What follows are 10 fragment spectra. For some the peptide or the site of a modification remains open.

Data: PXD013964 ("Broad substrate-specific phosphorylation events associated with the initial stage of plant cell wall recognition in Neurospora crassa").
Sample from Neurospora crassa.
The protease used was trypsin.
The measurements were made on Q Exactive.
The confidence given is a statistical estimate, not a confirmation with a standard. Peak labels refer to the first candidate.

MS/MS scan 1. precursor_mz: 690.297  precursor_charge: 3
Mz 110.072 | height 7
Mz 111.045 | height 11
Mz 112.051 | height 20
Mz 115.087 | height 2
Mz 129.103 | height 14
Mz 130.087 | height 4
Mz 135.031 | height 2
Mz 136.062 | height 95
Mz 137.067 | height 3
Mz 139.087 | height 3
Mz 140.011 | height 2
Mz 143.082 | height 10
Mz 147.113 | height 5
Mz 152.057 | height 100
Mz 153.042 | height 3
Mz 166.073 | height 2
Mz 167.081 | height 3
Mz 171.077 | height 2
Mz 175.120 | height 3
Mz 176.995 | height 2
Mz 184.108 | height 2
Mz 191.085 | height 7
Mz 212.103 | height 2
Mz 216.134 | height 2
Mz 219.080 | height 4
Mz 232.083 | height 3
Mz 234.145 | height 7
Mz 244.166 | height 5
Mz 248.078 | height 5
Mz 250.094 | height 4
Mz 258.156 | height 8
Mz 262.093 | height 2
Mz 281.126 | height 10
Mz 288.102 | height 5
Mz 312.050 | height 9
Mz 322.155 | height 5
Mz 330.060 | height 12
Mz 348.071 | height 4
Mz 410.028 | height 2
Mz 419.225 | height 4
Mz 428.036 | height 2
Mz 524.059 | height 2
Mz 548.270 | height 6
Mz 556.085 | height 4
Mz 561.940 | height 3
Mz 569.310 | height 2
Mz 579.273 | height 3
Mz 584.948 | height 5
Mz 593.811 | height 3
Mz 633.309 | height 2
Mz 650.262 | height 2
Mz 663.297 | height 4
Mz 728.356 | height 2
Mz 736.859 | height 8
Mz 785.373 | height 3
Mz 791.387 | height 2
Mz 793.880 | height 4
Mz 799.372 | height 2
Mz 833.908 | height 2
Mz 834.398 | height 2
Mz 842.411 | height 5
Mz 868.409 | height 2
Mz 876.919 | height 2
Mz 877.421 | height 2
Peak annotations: 147.113 [y1 +K]; 234.145 [y2 +S]; 419.225 [y4 +GQ]; 548.270 [y5 +E]; 663.297 [y6 +D]; 791.387 [y7 +K]; 593.811 [y11^2]; 736.859 [y14^2 +GND]; 793.880 [y15^2 +N]; 842.411 [y16^2 +P]; 561.940 [y16^3]; 219.080 [b2 +SM]; 129.103 [y1-18]; 130.087 [y1-17]; 216.134 [y2-18]; 785.373 [y15-17^2]; 876.919 [y17-98^2]; 288.102 [b3-98]; 191.085 [a2]; 877.421 [y17-98^2+i]
Call: SMS[+79.9663]PNGNDRAPAKDEGQSK 99%

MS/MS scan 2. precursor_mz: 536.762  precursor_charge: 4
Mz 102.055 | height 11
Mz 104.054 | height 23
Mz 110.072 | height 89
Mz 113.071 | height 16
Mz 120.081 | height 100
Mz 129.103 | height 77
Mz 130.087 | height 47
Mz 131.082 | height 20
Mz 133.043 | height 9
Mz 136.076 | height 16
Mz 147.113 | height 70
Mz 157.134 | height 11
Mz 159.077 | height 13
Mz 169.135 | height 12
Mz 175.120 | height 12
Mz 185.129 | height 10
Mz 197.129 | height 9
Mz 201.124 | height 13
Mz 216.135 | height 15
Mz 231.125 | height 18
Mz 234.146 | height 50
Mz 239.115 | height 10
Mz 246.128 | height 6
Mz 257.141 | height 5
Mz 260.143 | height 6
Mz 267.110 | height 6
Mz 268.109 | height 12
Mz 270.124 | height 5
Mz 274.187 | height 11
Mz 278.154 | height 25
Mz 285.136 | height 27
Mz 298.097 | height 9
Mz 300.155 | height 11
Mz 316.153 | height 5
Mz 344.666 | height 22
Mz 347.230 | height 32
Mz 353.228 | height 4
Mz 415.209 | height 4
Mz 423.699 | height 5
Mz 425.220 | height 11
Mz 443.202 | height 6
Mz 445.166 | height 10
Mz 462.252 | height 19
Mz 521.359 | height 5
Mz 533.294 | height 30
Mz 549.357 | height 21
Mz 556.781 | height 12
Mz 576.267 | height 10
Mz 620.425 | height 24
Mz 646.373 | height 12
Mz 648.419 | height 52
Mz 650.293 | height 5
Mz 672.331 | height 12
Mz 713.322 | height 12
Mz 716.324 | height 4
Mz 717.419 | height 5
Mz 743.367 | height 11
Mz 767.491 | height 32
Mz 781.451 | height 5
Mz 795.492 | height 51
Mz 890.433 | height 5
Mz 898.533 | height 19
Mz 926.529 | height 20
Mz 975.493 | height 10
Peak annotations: 147.113 [y1 +K]; 234.146 [y2 +S]; 347.230 [y3 +L]; 462.252 [y4 +D]; 533.294 [y5 +A]; 646.373 [y6 +L]; 717.419 [y7 +A]; 975.493 [y9 +EE]; 556.781 [y10^2 +H]; 159.077 [b2 +GT]; 443.202 [b4 +FH]; 716.324 [b6 +C[+57.0215]L]; 129.103 [y1-18]; 130.087 [y1-17]; 216.135 [y2-18]; 576.267 [b10-18^2]; 131.082 [a2]; 278.154 [a3]; 415.209 [a4]; 157.134 [internal AL-28]; 185.129 [internal AL]; 201.124 [internal LS]; 239.115 [internal HE-28]; 257.141 [internal FH-28]; 267.110 [internal HE]; 285.136 [internal FH]; 298.097 [internal HC[+57.0215]]; 300.155 [internal LAD]; 316.153 [internal DLS]; 445.166 [internal FHC[+57.0215]]; 102.055 [immonium E]; 104.054 [immonium M]; 110.072 [immonium H]; 120.081 [immonium F]; 133.043 [immonium C(cam)]
Call: GTFHC[+57.0215]LMGKHEEALADLSK 99%

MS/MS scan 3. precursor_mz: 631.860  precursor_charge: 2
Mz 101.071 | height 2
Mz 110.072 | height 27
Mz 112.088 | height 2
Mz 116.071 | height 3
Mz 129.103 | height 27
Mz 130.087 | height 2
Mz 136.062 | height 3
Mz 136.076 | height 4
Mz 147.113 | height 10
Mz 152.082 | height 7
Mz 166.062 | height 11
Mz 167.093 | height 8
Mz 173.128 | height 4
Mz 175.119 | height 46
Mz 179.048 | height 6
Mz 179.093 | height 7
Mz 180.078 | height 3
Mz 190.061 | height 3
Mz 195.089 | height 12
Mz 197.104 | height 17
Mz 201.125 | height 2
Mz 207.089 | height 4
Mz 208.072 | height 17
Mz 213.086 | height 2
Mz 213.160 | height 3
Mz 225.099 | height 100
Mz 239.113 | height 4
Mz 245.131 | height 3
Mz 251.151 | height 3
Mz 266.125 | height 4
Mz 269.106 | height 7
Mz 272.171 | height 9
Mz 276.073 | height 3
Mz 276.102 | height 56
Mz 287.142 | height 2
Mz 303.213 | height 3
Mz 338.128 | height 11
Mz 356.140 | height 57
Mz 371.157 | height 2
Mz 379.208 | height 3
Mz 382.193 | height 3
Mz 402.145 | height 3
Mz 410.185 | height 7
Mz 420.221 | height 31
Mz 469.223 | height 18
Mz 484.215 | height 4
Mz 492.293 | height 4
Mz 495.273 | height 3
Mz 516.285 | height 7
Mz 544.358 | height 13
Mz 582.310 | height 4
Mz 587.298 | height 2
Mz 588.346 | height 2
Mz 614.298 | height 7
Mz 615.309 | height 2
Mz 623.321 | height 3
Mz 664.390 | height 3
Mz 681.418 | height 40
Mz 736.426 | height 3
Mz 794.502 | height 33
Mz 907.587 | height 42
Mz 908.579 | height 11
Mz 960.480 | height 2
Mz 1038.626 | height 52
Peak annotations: 175.119 [y1 +R]; 303.213 [y2 +K]; 544.358 [y4 +QL]; 681.418 [y5 +H]; 794.502 [y6 +I]; 907.587 [y7 +L]; 1038.626 [y8 +M]; 588.346 [y9^2 +H]; 225.099 [b2 +SH]; 356.140 [b3 +M]; 469.223 [b4 +L]; 582.310 [b5 +I]; 664.390 [y5-17]; 207.089 [b2-18]; 338.128 [b3-18]; 197.104 [a2]; 245.131 [internal ML]; 251.151 [internal IH]; 266.125 [internal HQ]; 269.106 [internal HM]; 379.208 [internal IHQ]; 382.193 [internal HML]; 492.293 [internal LIHQ]; 495.273 [internal HMLI]; 101.071 [immonium Q]; 110.072 [immonium H]; 112.088 [immonium R-17]
Call: SHMLIHQLKR 99%

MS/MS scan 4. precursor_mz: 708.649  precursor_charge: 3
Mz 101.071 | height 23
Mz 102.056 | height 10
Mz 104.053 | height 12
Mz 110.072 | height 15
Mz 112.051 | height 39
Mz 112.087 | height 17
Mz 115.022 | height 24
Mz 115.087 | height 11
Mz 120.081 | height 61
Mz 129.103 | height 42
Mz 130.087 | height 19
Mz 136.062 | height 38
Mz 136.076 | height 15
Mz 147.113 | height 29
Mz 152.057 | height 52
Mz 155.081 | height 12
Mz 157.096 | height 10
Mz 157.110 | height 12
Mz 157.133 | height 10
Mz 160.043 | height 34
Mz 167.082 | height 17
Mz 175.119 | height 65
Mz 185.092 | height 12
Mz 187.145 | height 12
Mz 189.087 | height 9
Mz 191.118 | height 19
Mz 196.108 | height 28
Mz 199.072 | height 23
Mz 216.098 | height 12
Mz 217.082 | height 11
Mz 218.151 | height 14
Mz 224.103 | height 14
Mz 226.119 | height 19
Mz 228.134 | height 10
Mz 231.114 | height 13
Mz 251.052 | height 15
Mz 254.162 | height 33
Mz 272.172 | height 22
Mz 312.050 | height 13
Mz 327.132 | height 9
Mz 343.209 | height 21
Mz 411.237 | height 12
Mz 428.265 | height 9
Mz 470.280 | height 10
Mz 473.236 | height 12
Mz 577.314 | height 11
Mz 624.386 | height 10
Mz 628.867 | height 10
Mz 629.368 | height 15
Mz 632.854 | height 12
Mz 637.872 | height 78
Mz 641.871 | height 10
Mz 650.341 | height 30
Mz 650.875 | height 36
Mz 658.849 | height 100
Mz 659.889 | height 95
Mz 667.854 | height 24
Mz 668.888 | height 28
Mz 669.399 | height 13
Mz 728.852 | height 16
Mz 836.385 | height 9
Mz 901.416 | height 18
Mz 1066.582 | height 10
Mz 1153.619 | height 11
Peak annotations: 175.119 [y1 +R]; 343.209 [y3 +PA]; 1153.619 [y11]; 577.314 [y11^2]; 217.082 [b2 +DT]; 157.110 [y1-18]; 199.072 [b2-18]; 327.132 [b3-18]; 189.087 [a2]; 101.071 [immonium Q]; 110.072 [immonium H]; 112.087 [immonium R-17]; 120.081 [immonium F]
Call: DTQSSS[+79.9663]PTSPSFAASHLPAR 20%; DTQS[+79.9663]SSPTSPSFAASHLPAR 10%; DTQSS[+79.9663]SPTSPSFAASHLPAR 10%; DTQSSSPTS[+79.9663]PSFAASHLPAR 10%; something unlisted 50%
The peaks do not settle the modification site.

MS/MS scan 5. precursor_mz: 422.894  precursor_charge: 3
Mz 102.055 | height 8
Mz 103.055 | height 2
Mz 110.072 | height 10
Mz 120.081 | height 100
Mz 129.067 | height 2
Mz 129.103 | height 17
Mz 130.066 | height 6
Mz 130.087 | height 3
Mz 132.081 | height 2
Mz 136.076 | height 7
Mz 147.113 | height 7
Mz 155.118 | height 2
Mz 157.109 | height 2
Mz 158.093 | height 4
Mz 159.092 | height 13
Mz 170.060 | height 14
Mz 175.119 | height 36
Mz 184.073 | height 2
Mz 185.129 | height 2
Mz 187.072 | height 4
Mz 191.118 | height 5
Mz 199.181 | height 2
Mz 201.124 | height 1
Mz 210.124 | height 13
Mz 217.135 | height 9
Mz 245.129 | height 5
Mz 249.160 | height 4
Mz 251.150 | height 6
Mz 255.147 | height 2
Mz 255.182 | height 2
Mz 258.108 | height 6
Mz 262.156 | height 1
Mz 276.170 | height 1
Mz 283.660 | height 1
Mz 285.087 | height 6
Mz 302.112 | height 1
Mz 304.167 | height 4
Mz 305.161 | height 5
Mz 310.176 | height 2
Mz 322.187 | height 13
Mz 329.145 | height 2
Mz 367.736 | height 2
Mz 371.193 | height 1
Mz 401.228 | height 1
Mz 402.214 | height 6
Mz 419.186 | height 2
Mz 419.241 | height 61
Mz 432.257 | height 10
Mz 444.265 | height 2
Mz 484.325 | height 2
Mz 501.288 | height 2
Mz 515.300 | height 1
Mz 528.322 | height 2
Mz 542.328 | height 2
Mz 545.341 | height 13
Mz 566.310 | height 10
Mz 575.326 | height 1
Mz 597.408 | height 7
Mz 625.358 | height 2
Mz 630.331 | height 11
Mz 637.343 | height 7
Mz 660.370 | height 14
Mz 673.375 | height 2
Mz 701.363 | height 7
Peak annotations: 175.119 [y1 +R]; 322.187 [y2 +F]; 419.241 [y3 +P]; 210.124 [y3^2]; 566.310 [y4 +F]; 283.660 [y4^2]; 637.343 [y5 +A]; 444.265 [b4]; 501.288 [b5 +G]; 251.150 [b5^2]; 630.331 [b6 +E]; 701.363 [b7 +A]; 157.109 [y1-18]; 158.093 [y1-17]; 305.161 [y2-17]; 401.228 [y3-18]; 402.214 [y3-17]; 673.375 [a7]; 129.067 [internal AG]; 185.129 [internal LA]; 187.072 [internal GE]; 217.135 [internal FP-28]; 245.129 [internal FP]; 258.108 [internal AGE]; 329.145 [internal AGEA]; 371.193 [internal LAGE]; 102.055 [immonium E]; 120.081 [immonium F]
Call: KMLAGEAFPFR 99%

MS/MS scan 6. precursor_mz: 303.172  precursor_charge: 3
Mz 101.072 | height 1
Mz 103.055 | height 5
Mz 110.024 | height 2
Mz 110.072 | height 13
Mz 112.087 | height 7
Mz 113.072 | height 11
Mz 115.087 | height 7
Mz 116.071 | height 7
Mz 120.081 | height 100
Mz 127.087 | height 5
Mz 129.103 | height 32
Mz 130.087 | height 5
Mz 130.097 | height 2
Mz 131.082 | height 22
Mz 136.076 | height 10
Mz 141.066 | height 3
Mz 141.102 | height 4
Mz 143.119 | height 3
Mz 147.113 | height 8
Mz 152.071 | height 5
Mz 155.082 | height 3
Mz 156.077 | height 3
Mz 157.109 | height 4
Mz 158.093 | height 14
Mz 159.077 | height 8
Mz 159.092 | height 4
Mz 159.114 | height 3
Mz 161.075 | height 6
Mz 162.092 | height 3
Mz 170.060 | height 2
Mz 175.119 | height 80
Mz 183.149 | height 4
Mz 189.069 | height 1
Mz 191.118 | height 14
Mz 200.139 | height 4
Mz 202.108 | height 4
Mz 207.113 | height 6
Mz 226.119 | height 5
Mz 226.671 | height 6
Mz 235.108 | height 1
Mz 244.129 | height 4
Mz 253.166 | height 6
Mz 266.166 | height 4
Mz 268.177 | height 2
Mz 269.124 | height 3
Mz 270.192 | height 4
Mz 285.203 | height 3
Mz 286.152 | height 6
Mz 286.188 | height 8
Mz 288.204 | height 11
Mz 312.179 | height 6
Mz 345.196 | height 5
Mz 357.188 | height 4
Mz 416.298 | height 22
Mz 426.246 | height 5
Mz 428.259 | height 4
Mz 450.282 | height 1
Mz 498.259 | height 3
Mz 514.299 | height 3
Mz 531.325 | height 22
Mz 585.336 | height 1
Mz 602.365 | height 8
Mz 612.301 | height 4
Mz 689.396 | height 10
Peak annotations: 175.119 [y1 +R]; 288.204 [y2 +I]; 416.298 [y3 +K]; 531.325 [y4 +D]; 266.166 [y4^2]; 602.365 [y5 +A]; 689.396 [y6 +S]; 345.196 [y6^2]; 157.109 [y1-18]; 158.093 [y1-17]; 270.192 [y2-18]; 200.139 [y3-17^2]; 514.299 [y4-17]; 585.336 [y5-17]; 191.118 [a2]; 131.082 [internal SA-28]; 141.066 [internal SA-18]; 159.077 [internal SA]; 207.113 [internal FS-28]; 235.108 [internal FS]; 244.129 [internal DK]; 112.087 [immonium R-17]; 120.081 [immonium F]
Call: AFSADKIR 99%

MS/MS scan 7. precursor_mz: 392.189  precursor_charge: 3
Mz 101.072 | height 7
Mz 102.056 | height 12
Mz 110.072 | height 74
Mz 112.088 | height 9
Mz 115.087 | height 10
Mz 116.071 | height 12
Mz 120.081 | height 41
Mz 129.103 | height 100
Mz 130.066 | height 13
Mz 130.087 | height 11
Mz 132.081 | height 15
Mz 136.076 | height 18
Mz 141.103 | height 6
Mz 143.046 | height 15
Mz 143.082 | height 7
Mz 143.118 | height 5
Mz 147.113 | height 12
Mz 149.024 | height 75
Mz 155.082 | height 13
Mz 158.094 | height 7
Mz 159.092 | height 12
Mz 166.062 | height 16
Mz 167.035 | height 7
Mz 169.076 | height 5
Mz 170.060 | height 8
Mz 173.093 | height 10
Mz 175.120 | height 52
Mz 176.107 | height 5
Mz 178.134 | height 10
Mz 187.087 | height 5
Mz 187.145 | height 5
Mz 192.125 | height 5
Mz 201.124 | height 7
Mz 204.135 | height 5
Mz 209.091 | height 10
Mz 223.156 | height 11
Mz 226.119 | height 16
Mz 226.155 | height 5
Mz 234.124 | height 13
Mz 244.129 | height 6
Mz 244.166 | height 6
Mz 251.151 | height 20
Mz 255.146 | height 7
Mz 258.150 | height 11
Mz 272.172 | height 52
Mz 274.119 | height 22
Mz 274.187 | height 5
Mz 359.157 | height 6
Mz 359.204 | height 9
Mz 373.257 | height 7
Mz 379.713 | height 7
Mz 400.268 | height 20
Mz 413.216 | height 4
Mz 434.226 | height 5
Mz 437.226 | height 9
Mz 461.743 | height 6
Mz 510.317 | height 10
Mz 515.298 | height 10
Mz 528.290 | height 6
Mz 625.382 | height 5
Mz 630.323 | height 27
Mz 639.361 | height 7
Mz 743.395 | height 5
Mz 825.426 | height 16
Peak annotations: 175.120 [y1 +R]; 272.172 [y2 +P]; 400.268 [y3 +K]; 515.298 [y4 +D]; 258.150 [y4^2]; 630.323 [y5 +D]; 379.713 [y6^2 +K]; 437.226 [y7^2 +D]; 158.094 [y1-17]; 255.146 [y2-17]; 192.125 [y3-17^2]; 274.119 [a2]; 359.157 [internal DKD]; 112.088 [immonium R-17]; 159.092 [immonium W]
Call: DWDKDDKPR 99%

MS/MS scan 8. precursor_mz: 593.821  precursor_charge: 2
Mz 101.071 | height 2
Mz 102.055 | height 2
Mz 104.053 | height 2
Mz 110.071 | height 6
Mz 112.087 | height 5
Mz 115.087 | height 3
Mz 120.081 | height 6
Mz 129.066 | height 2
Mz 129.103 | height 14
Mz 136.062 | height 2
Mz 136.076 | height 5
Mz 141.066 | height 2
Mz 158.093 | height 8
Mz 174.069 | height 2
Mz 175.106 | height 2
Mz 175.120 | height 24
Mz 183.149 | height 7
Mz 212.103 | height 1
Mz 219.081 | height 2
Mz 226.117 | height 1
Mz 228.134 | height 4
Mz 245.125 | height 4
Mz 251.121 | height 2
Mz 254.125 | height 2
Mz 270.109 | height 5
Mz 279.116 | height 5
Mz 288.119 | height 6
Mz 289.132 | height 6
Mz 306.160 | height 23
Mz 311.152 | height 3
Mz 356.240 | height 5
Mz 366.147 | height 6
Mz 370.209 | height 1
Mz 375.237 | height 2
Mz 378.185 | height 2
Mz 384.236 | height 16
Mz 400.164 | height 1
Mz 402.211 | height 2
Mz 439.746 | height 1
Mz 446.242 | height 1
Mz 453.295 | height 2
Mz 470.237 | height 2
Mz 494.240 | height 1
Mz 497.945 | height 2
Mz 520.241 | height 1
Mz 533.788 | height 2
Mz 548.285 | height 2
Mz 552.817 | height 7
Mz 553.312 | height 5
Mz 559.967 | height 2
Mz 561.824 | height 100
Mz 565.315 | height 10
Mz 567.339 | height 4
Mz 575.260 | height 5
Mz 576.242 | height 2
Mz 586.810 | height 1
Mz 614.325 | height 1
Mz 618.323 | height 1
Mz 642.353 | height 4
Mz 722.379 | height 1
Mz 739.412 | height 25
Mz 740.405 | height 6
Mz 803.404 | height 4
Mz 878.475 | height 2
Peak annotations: 175.120 [y1 +R]; 375.237 [y3 +IS]; 803.404 [y7]; 402.211 [y7^2]; 228.134 [b2 +IN]; 384.236 [b3 +R]; 158.093 [y1-17]; 245.125 [y2-17]; 739.412 [y7-64]; 370.209 [y7-64^2]; 356.240 [a3]; 561.824 [precursor-64^2]; 104.053 [immonium M]; 112.087 [immonium R-17]
Call: INRPPM[+15.9949]SISR 90%

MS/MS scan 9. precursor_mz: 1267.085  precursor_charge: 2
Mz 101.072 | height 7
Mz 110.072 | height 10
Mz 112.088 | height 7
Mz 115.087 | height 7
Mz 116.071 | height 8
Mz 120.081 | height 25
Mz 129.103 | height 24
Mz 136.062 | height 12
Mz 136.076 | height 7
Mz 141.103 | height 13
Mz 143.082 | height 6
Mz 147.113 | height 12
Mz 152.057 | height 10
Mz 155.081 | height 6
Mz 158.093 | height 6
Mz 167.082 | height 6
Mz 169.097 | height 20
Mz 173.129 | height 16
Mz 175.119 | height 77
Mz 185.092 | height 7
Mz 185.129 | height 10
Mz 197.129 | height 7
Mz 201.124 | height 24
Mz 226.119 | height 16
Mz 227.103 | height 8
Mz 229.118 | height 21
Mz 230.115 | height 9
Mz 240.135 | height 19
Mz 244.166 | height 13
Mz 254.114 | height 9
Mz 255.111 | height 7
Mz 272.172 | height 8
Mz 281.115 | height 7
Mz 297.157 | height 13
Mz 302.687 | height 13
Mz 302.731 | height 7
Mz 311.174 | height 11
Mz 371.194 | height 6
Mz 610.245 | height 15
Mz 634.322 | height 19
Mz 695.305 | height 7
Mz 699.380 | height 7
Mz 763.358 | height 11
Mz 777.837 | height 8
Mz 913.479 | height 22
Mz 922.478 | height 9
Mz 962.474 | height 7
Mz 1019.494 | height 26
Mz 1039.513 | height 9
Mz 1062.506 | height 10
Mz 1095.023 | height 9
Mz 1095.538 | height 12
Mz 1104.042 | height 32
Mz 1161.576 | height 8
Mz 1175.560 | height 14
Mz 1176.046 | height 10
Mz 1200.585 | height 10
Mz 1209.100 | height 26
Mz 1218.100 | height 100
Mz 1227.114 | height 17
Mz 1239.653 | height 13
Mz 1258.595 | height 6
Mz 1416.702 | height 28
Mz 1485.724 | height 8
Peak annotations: 175.119 [y1 +R]; 634.322 [y6]; 763.358 [y7 +E]; 1062.506 [y10 +GLE]; 1161.576 [y11 +V]; 1416.702 [y14 +PGT]; 229.118 [b2 +ID]; 610.245 [b5 +EHD]; 158.093 [y1-17]; 1485.724 [y15-98]; 913.479 [y18-98^2]; 1039.513 [y20-98^2]; 1104.042 [y21-98^2]; 1019.494 [b9-98]; 201.124 [a2]; 1218.100 [precursor-98^2]; 155.081 [internal PG]; 185.129 [internal IA]; 110.072 [immonium H]; 112.088 [immonium R-17]
Call: IDEHDIARS[+79.9663]PGTVGLEETGSVDR 90%

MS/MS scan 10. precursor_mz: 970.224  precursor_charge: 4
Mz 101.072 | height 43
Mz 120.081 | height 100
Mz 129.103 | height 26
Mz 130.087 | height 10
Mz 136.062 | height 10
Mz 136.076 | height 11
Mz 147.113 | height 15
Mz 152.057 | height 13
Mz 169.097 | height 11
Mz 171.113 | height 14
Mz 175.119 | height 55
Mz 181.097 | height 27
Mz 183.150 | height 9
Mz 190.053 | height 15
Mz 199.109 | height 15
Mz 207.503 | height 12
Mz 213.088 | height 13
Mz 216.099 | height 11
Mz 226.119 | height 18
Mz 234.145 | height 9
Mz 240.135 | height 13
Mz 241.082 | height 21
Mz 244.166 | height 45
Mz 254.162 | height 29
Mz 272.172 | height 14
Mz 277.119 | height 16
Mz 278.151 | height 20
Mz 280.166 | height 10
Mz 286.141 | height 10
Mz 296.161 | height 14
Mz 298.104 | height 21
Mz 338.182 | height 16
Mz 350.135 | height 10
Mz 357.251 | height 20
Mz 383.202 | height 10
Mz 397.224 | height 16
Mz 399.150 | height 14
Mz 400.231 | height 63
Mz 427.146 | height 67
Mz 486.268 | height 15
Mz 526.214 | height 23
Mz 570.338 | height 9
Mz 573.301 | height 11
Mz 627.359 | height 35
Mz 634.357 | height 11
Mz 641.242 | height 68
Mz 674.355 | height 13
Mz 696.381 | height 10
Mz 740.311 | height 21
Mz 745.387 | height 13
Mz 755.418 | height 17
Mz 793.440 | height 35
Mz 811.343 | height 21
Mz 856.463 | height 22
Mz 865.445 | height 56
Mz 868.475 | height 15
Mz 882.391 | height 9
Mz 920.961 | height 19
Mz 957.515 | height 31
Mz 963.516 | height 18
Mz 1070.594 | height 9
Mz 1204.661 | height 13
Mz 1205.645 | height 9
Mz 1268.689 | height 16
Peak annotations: 175.119 [y1 +R]; 400.231 [y3 +PQ]; 570.338 [y5 +GL]; 627.359 [y6 +G]; 755.418 [y7 +Q]; 856.463 [y8 +T]; 957.515 [y9 +T]; 1070.594 [y10 +L]; 1268.689 [y12 +PT]; 383.202 [y3-17]; 240.135 [internal PAA]; 573.301 [internal PAAVSF]; 101.072 [immonium Q]; 120.081 [immonium F]
Call: TSQPPT[+79.9663]PAAVSFGFQNNPTVSSVNTPTLTTQGGLPQR 30%; TS[+79.9663]QPPTPAAVSFGFQNNPTVSSVNTPTLTTQGGLPQR 30%; T[+79.9663]SQPPTPAAVSFGFQNNPTVSSVNTPTLTTQGGLPQR 10%; TSQPPTPAAVS[+79.9663]FGFQNNPTVSSVNTPTLTTQGGLPQR 10%; something unlisted 20%
The peaks do not settle the modification site.